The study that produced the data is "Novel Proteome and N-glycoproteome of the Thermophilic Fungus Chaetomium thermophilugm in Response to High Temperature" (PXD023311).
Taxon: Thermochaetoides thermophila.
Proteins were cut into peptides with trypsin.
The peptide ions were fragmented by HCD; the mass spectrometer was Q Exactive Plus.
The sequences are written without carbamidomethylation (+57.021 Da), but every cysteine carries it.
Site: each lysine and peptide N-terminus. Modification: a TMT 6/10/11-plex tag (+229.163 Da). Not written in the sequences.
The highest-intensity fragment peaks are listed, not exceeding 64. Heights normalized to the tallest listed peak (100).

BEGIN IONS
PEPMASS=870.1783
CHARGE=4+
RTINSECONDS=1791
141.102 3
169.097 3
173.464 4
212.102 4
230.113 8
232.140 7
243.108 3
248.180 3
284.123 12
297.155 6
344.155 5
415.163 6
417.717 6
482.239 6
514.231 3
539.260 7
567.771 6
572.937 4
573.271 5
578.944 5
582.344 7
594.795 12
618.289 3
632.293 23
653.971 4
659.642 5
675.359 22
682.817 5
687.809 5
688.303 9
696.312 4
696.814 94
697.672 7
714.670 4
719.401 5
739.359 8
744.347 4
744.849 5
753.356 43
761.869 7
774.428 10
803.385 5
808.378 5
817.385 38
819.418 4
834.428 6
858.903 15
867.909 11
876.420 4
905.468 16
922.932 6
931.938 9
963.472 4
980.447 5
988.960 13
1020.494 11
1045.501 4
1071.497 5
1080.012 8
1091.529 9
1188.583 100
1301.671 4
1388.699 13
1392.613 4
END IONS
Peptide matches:
1. GPPTHDENGEEIQTQNISIPADMVGCIIGR (0.99)
Modified residues: only the fixed ones
Chemical formula: C143[13C]4H238N41[15N]O51S2
Calculated mass: 3476.6867 Da
Intensity explained: 87%
Cleavages seen: 22 of 29
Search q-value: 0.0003
Protein: K Homology domain-containing protein (CTHT_0025510, G0S5Z9)
Location: 265-294
Labelled peaks: 232.140 -> y(2) | 675.359 -> y(6) | 774.428 -> y(7) | 905.468 -> y(8) | 1020.494 -> y(9) | 1091.529 -> y(10) | 1188.583 -> y(11) | 594.795 -> y(11) 2+ | 1301.671 -> y(12) | 1388.699 -> y(13) | 582.344 -> b(4) | 719.401 -> b(5) | 834.428 -> b(6) | 417.717 -> b(6) 2+ | 963.472 -> b(7) | 482.239 -> b(7) 2+ | 539.260 -> b(8) 2+ | 567.771 -> b(9) 2+ | 632.293 -> b(10) 2+ | 1392.613 -> b(11) | 696.814 -> b(11) 2+ | 753.356 -> b(12) 2+ | 817.385 -> b(13) 2+ | 867.909 -> b(14) 2+ | 931.938 -> b(15) 2+ | 988.960 -> b(16) 2+ | 1045.501 -> b(17) 2+ | 687.809 -> b(11)-H2O 2+ | 688.303 -> b(11)-NH3 2+ | 744.347 -> b(12)-H2O 2+ | 744.849 -> b(12)-NH3 2+ | 808.378 -> b(13)-H2O 2+ | 858.903 -> b(14)-H2O 2+ | 922.932 -> b(15)-H2O 2+ | 980.447 -> b(16)-NH3 2+ | 1080.012 -> b(18)-H2O 2+ | 141.102 -> internal-PA-CO | 169.097 -> internal-PA | 212.102 -> internal-QT-H2O | 230.113 -> internal-QT | 243.108 -> internal-QN | 284.123 -> internal-PAD | 344.155 -> internal-TQN | 415.163 -> internal-PADM | 514.231 -> internal-PADMV